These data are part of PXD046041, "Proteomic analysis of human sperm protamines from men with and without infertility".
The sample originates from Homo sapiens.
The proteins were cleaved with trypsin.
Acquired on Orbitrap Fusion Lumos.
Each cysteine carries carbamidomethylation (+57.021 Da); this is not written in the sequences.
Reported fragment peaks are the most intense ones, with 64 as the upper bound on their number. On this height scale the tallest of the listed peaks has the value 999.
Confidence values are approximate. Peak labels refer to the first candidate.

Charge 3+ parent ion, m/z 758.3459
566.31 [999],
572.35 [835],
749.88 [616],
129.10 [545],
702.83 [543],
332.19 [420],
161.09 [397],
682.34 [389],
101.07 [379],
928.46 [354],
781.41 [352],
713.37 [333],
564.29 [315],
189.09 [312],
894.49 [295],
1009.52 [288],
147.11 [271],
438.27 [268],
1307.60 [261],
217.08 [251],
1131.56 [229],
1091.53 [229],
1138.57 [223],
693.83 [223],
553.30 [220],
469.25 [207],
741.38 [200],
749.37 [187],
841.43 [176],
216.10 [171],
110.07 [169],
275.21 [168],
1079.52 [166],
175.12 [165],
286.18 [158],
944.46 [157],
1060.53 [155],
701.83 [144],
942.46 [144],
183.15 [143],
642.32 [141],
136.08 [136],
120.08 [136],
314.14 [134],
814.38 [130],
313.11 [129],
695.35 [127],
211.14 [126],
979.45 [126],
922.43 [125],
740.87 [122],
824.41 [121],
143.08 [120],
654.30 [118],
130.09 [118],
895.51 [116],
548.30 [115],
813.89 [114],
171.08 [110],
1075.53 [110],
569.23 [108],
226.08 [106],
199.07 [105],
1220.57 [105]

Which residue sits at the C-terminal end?
Residue: lysine (K).

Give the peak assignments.
y1 147.11; y2 275.21; y3 438.27; y4 553.30; y5 682.34; y6 781.41; y7 894.49; y8 1009.52; y9 1138.57; y13++ 813.89; b2 189.09; y1-H2O 129.10; y1-NH3 130.09; b2-H2O 171.08; a2 161.09; immonium Q 101.07; immonium Y 136.08

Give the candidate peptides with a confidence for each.
- TSQNSELNNM[+15.9949]Q[+0.9840]DLVEDYKK, 85%
- TSQNSELNN[+0.9840]M[+15.9949]QDLVEDYKK, 5%
- TSQNSELN[+0.9840]NM[+15.9949]QDLVEDYKK, 5%
Localization is not certain.